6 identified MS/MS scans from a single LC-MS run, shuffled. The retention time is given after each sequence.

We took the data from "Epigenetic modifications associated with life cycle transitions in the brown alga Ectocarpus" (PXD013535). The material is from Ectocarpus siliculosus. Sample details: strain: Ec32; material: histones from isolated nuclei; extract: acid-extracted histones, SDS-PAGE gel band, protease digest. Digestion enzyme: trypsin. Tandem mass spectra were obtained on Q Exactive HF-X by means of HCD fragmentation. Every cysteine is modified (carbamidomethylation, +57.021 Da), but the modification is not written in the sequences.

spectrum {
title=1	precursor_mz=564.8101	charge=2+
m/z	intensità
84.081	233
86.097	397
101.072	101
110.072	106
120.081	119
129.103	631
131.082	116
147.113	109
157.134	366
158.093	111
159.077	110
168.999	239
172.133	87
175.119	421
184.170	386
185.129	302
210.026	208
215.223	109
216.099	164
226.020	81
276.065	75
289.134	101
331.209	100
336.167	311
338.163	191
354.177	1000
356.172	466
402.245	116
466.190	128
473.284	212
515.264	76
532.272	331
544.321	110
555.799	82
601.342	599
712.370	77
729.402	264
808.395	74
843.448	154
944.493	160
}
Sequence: LATNQGAAAGVR
P(correct): 99%
Also possible: n/a
Annotated peaks: 86.10 [immonium L/I]; 101.07 [immonium Q]; 157.13 [a2]; 158.09 [y1-NH3]; 175.12 [y1]; 185.13 [b2]; 331.21 [y3]; 402.25 [y4]; 473.28 [y5]; 544.32 [y6]; 601.34 [y7]; 712.37 [y8-NH3]; 729.40 [y8]; 843.45 [y9]; 944.49 [y10]
Eluted at 25.9 min

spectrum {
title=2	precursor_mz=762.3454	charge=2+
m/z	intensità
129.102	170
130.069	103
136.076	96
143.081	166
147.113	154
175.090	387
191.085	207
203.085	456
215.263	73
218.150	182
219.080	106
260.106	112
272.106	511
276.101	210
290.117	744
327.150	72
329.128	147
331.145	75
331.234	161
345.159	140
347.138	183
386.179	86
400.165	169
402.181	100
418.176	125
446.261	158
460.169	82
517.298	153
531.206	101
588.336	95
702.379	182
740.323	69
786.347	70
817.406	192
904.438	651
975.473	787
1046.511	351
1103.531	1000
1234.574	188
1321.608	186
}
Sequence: MASMGAASDNAADLAK
P(correct): 99%
Also possible: n/a
Annotated peaks: 129.10 [y1-H2O]; 143.08 [int. AA]; 147.11 [y1]; 175.09 [a2]; 191.09 [int. SM-CO]; 203.09 [b2]; 218.15 [y2]; 219.08 [int. SM]; 260.11 [int. MGA]; 272.11 [b3-H2O]; 276.10 [int. SMG]; 290.12 [b3]; 331.15 [int. MGAA]; 331.23 [y3]; 347.14 [int. ASMG]; 446.26 [y4]; 460.17 [b5-H2O]; 517.30 [y5]; 531.21 [b6-H2O]; 588.34 [y6]; 702.38 [y7]; 817.41 [y8]; 904.44 [y9]; 975.47 [y10]; 1046.51 [y11]; 1103.53 [y12]; 1234.57 [y13]; 1321.61 [y14]
Eluted at 44.1 min

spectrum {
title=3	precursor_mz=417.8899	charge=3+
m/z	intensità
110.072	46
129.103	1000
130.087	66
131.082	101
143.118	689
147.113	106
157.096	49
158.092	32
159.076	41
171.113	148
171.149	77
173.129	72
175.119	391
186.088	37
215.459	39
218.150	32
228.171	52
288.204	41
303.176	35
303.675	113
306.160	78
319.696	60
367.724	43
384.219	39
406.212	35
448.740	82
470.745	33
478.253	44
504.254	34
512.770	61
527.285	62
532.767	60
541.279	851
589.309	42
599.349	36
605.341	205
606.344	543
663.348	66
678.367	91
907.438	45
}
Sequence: GLGQEEARVHR
P(correct): 99%
Also possible: n/a
Annotated peaks: 110.07 [immonium H]; 143.12 [a2]; 158.09 [y1-NH3]; 171.11 [b2]; 175.12 [y1]; 186.09 [int. GQ]; 319.70 [y5++]; 384.22 [y6++]; 448.74 [y7++]; 470.75 [b9++]; 504.25 [y8-NH3++]; 512.77 [y8++]; 532.77 [y9-NH3++]; 541.28 [y9++]; 589.31 [y10-NH3++]
Eluted at 22.0 min

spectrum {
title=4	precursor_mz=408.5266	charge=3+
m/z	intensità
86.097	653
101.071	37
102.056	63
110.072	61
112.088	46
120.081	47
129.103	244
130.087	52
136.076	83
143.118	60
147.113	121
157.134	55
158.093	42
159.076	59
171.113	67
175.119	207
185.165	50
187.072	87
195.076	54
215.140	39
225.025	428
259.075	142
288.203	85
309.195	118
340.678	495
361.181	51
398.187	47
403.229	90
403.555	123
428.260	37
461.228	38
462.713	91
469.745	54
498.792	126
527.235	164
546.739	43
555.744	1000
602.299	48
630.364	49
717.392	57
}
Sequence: LGEEDYRGER
P(correct): 99%
Also possible: n/a
Annotated peaks: 86.10 [immonium L/I]; 102.06 [immonium E]; 112.09 [immonium R-NH3]; 136.08 [immonium Y]; 143.12 [a2]; 158.09 [y1-NH3]; 159.08 [int. GE-CO]; 171.11 [b2]; 175.12 [y1]; 187.07 [int. GE]; 340.68 [y5++]; 361.18 [y3]; 398.19 [y6++]; 462.71 [y7++]; 527.24 [y8++]; 546.74 [y9-H2O++]; 555.74 [y9++]
Eluted at 24.5 min

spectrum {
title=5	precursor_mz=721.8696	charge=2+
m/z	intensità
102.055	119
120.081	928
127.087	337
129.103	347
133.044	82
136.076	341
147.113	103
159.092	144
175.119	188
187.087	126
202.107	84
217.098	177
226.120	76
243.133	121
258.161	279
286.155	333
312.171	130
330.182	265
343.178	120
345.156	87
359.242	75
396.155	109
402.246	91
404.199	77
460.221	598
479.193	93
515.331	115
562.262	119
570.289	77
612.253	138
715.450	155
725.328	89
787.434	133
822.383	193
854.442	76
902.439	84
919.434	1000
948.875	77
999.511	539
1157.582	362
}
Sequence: VWGTPDLEADLAR
P(correct): 99%
Also possible: n/a
Annotated peaks: 102.06 [immonium E]; 159.09 [immonium W]; 175.12 [y1]; 258.16 [a2]; 286.16 [b2]; 343.18 [b3]; 345.16 [int. WGT]; 359.24 [y3]; 570.29 [y11-H2O++]; 787.43 [y7]; 999.51 [y9]; 1157.58 [y11]
Eluted at 71.7 min

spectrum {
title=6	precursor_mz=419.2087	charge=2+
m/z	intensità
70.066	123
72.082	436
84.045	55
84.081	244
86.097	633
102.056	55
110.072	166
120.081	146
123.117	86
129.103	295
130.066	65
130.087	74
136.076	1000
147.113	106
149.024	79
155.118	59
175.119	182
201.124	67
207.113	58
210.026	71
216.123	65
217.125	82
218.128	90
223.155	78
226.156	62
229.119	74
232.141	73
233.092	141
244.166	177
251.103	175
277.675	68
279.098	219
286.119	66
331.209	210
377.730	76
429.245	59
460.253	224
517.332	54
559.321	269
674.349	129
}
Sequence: YDVEVGR
P(correct): 99%
Also possible: n/a
Annotated peaks: 72.08 [immonium V]; 84.05 [immonium E-H2O]; 102.06 [immonium E]; 136.08 [immonium Y]; 175.12 [y1]; 201.12 [int. VE-CO]; 229.12 [int. VE]; 232.14 [y2]; 251.10 [a2]; 279.10 [b2]; 331.21 [y3]; 460.25 [y4]; 559.32 [y5]; 674.35 [y6]
Eluted at 33.9 min